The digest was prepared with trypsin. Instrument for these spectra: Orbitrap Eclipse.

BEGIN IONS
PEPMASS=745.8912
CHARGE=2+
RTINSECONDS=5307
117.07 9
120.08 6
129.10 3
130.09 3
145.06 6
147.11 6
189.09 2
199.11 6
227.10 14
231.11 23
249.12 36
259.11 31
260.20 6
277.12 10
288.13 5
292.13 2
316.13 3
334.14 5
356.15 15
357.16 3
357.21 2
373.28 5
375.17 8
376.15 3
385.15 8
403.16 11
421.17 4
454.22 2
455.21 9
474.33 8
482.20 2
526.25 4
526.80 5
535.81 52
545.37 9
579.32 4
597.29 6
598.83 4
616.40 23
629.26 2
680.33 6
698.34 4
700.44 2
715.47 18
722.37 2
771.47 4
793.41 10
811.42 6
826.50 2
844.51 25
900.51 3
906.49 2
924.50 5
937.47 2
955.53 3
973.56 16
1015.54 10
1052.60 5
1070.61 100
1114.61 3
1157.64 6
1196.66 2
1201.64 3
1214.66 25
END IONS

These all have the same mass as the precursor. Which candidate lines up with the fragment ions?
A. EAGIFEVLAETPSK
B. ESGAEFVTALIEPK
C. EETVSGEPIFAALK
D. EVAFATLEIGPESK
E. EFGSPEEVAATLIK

(E)
Counting the matched b and y ions gives 1 for A, 2 for B, 2 for C, 1 for D and 17 for E.

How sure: 99%
Peaks accounted for:
1070.61 y10
535.81 y10++
249.12 a2
259.11 b2-H2O
1214.66 y12
844.51 y8
616.40 y6
715.47 y7
973.56 y9
356.15 int PEE
227.10 int PE
403.16 b4-H2O
277.12 b2
117.07 int GS-CO
455.21 int PEEV
545.37 y5
474.33 y4
1157.64 y11
260.20 y2
199.11 int PE-CO
145.06 int GS
147.11 y1
120.08 imm(F)
597.29 int PEEVAA
334.14 b3
526.80 y10-H2O++
1052.60 y10-H2O
373.28 y3
526.25 int PEEVA
598.83 y12-H2O++
421.17 b4
579.32 y11++
316.13 b3-H2O
129.10 y1-H2O
130.09 y1-NH3
826.50 y8-H2O
1196.66 y12-H2O
629.26 b6-H2O
292.13 int FGS
357.21 int AATL